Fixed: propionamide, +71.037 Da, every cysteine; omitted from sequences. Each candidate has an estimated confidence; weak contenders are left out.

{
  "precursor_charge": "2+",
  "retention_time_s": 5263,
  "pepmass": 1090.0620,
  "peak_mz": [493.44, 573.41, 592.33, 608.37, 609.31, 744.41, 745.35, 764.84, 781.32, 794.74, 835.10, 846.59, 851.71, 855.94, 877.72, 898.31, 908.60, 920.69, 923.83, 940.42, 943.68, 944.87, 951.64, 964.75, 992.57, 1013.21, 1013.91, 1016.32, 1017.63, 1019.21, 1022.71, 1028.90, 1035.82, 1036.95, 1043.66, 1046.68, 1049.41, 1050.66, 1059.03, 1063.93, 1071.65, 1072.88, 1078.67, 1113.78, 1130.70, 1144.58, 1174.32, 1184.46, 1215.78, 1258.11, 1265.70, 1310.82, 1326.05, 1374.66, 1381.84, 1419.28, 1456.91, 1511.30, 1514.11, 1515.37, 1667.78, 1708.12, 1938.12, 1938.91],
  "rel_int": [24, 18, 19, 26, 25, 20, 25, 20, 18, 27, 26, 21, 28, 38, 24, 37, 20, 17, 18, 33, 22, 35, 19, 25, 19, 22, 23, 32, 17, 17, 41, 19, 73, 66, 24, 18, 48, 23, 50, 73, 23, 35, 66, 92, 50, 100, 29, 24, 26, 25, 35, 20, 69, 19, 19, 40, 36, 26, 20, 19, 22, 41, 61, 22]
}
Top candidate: LKPYVSYLAPESEETPLTAA (confidence 0.70); anything else (confidence 0.30)
Measured neutral mass: 2178.109 Da
Peak annotations:
573.41: y6
1144.58: y11
1215.78: y12
1938.12: y18
851.71: b7
964.75: b8
1035.82: b9
1708.12: b15
1310.82: y13-H2O
1017.63: b9-H2O

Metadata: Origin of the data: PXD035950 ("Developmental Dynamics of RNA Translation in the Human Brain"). Organism(s): Homo sapiens. Experimental condition: material: neurons. Cleavage enzyme: trypsin. Mass spectrometer LTQ Orbitrap Velos, fragmentation CID. Fragment masses are of low resolution, good to about 0.5 m/z.